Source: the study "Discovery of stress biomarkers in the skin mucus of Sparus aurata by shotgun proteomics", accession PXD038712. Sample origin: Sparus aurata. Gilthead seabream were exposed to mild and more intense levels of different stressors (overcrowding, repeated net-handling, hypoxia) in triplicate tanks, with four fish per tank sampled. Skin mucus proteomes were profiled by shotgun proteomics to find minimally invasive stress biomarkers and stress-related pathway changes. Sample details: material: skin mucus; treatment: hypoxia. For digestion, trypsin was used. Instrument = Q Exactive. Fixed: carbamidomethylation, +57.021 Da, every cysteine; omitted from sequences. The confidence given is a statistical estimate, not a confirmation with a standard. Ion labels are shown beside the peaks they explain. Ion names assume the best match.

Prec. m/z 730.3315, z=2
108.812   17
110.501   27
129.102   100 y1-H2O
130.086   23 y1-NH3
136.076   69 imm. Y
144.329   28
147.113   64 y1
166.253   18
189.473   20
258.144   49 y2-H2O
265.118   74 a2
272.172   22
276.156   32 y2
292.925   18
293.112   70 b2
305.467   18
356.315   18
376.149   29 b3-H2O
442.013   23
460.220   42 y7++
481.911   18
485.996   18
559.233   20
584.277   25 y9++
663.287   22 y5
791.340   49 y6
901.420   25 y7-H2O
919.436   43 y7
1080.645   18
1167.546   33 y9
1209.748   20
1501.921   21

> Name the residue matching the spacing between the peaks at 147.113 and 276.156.
Observed 129.043, residue mass 129.043, matched to glutamate (E).

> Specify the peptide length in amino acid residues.
It contains 11 residues.

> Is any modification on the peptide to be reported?
Modifications to report: none.

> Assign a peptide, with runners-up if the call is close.
YETFKQEEEEK (99%)

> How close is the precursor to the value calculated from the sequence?
The m/z should be 730.3330 in theory, so the error is -2.1 ppm.